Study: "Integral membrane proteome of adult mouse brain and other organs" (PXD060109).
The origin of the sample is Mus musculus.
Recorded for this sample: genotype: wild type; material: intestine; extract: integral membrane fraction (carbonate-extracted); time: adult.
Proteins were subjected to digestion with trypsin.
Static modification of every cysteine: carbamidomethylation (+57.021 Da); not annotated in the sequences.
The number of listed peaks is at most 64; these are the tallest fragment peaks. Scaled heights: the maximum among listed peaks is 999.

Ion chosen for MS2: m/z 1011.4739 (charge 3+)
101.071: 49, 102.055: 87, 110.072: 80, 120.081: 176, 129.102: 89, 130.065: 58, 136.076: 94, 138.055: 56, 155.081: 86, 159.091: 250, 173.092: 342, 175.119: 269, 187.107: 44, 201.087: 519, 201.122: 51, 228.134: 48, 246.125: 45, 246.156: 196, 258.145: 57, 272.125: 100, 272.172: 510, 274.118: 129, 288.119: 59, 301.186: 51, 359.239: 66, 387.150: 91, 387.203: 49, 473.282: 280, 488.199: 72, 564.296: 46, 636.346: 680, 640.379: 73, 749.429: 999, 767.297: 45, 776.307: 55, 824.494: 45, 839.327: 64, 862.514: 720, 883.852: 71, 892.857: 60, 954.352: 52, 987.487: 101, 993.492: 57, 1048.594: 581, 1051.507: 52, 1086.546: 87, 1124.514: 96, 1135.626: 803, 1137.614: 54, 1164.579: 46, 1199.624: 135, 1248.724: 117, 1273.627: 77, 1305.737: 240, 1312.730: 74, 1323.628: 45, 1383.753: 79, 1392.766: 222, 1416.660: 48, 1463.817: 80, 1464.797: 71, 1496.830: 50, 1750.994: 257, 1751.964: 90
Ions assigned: y1+ (175.119) | y2+ (246.156) | y3+ (359.239) | y4+ (473.282) | y5+ (636.346) | y6+ (749.429) | y7+ (862.514) | y8+ (1048.594) | y9+ (1135.626) | y10+ (1248.724) | y11+ (1305.737) | y12+ (1392.766) | y13+ (1463.817) | y23++ (1323.628) | y25++ (1416.660) | b2+ (201.087) | b3+ (272.125) | b4+ (387.150) | b5+ (488.199) | b17++ (892.857) | b14-H2O++ (776.307) | b17-H2O++ (883.852) | a2+ (173.092) | internal LS (201.122) | internal NL (228.134) | internal SW-CO (246.125) | internal SGL (258.145) | internal SW (274.118) | internal ADT (288.119) | internal LSW (387.203) | immonium E (102.055) | immonium H (110.072) | immonium F (120.081) | immonium Y (136.076) | immonium W (159.091)
Rank 1: AEADTFM[Oxidation]FEGHDTTASGLSWILYNLAR (near certain)
Calculated mass: 3031.4022 Da
Mass error: -0.8 ppm
Intensity explained: 75%
Observed mass: 3031.400 Da
Residues whose order the peaks leave open: A1-E2, F6-T14